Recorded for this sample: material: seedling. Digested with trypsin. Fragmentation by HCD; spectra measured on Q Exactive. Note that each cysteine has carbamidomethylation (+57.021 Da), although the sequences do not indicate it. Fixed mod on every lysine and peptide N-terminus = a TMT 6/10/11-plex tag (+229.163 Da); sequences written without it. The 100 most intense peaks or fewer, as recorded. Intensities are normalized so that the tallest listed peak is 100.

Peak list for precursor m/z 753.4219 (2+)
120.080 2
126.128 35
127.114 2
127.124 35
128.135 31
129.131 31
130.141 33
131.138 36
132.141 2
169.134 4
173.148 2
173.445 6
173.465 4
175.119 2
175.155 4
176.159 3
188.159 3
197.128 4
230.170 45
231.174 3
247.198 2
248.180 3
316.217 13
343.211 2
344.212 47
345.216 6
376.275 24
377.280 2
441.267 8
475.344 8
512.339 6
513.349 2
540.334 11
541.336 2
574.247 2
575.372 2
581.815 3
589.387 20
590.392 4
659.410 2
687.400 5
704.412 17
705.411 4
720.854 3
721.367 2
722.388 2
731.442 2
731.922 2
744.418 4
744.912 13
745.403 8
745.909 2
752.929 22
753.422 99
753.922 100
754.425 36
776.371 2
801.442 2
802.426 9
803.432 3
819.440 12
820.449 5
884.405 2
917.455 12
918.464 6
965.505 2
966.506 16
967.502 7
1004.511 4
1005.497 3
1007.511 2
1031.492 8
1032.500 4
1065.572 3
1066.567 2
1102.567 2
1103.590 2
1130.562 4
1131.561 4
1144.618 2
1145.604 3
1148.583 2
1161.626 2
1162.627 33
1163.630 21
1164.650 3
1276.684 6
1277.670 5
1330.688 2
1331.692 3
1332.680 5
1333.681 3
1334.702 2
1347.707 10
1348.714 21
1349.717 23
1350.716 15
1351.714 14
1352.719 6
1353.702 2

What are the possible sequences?
NPVFDDNVK, 0.99

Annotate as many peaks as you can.
120.080 = Imm-F; 126.128 = reporter ion; 127.124 = reporter ion; 128.135 = reporter ion; 129.131 = reporter ion; 130.141 = reporter ion; 131.138 = reporter ion; 132.141 = reporter ion isotope; 169.134 = internal PV-CO; 197.128 = internal PV; 230.170 = intact tag; 231.174 = intact tag isotope; 316.217 = a1; 344.212 = b1; 345.216 = b1 isotope; 376.275 = y1; 377.280 = y1 isotope; 441.267 = b2; 475.344 = y2; 512.339 = a3; 540.334 = b3; 541.336 = b3 isotope; 574.247 = internal PVFDD; 581.815 = y8 2+; 589.387 = y3; 590.392 = y3 isotope; 659.410 = a4; 687.400 = b4; 704.412 = y4; 705.411 = y4 isotope; 744.418 = parent-H2O 2+; 744.912 = parent-NH3 2+; 753.422 = parent 2+; 753.922 = parent 2+ isotope; 754.425 = parent 2+ 2nd isotope; 802.426 = b5; 803.432 = b5 isotope; 819.440 = y5; 820.449 = y5 isotope; 917.455 = b6; 918.464 = b6 isotope; 966.506 = y6; 967.502 = y6 isotope; 1031.492 = b7; 1032.500 = b7 isotope; 1065.572 = y7; 1066.567 = y7 isotope; 1102.567 = a8; 1130.562 = b8; 1131.561 = b8 isotope; 1144.618 = y8-H2O; 1145.604 = y8-NH3; 1162.627 = y8; 1163.630 = y8 isotope

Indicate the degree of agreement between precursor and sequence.
Calculated m/z: 753.4218; error: +0.1 ppm.

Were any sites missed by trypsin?
Zero missed sites.

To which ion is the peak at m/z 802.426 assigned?
It is b5 at m/z 802.426: the first 5 residues (NPVFD), charge 1+.